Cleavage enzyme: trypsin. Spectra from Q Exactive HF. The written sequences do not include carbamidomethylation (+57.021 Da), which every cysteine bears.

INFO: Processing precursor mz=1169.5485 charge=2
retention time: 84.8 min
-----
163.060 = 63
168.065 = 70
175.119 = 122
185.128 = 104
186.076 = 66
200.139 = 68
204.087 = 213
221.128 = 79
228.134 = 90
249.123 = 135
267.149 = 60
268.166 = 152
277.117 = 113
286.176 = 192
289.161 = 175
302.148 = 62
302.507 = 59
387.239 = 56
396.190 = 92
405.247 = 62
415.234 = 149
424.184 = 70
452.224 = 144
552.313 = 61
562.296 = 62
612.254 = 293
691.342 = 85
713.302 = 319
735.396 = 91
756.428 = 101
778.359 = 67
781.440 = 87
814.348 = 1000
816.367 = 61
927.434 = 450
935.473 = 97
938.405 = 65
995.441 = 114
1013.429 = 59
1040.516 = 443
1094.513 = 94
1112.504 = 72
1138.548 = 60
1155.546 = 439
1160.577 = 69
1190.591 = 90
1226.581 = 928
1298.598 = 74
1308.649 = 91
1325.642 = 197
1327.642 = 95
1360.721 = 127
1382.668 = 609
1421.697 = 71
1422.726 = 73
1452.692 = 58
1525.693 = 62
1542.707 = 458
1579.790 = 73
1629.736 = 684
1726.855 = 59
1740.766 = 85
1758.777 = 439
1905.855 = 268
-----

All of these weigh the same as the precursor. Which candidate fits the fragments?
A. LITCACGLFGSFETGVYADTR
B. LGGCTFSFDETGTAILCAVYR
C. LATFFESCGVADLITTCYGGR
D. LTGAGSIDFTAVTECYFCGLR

Pick C, LATFFESCGVADLITTCYGGR.

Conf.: confident
What each peak is:
175.119 y1
289.161 y3
452.224 y4
612.254 y5
713.302 y6
814.348 y7
927.434 y8
1040.516 y9
1155.546 y10
1226.581 y11
1325.642 y12
1382.668 y13
1542.707 y14
1629.736 y15
1758.777 y16
1905.855 y17
185.128 b2
286.176 b3
1013.429 b9
1112.504 b10
1740.766 y16-H2O
268.166 b3-H2O
415.234 b4-H2O
562.296 b5-H2O
691.342 b6-H2O
938.405 b8-H2O
221.128 internal TF-CO
228.134 internal GVA
249.123 internal TF
277.117 internal FE
396.190 internal TFF
424.184 internal FFE